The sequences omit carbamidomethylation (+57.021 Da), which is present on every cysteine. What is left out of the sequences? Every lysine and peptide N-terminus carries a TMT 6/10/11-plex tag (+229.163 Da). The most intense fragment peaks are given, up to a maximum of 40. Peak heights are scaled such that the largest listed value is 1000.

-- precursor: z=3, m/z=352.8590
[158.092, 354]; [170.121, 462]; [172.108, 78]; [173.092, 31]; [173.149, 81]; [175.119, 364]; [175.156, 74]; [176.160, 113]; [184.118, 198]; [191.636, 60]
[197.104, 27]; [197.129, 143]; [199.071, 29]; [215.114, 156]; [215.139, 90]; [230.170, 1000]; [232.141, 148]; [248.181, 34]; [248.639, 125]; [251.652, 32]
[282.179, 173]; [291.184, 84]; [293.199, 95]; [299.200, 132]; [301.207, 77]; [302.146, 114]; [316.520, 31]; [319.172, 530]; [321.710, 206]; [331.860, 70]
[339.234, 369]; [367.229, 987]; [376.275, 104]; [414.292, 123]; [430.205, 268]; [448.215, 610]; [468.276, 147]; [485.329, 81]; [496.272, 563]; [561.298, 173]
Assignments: y1 (175.119), y2 (232.141), y3 (319.172), y4 (448.215), y5 (561.298), b1 (367.229), b1^2 (184.118), b2 (496.272), b2^2 (248.639), y1-NH3 (158.092), y2-NH3 (215.114), y3-NH3 (302.146), y4-H2O (430.205), a1 (339.234), a2 (468.276), tag ion (230.170)
Rank 1: HEIESGR
Confidence: 99%
Chemical formula: C41[13C]4H74N13[15N]O15
Calculated mass: 1055.5563 Da
Precursor error: -1.0 ppm
Cleavages seen: 6 of 6
From protein: GTP-binding protein 1 (GTPBP1, O00178)
Protein's organism: Homo sapiens
Order taken from the database: none

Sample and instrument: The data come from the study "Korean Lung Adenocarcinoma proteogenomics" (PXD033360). This one is from Homo sapiens. The sample: material: lung tissue; clinical group: never-smoker lung adenocarcinoma without EGFR or ALK alteration; extract: tryptic peptides, high-pH reversed-phase fraction, global proteome; fraction: 7. Proteolytic enzyme: trypsin. Fragment spectra were generated by HCD and measured on Q Exactive.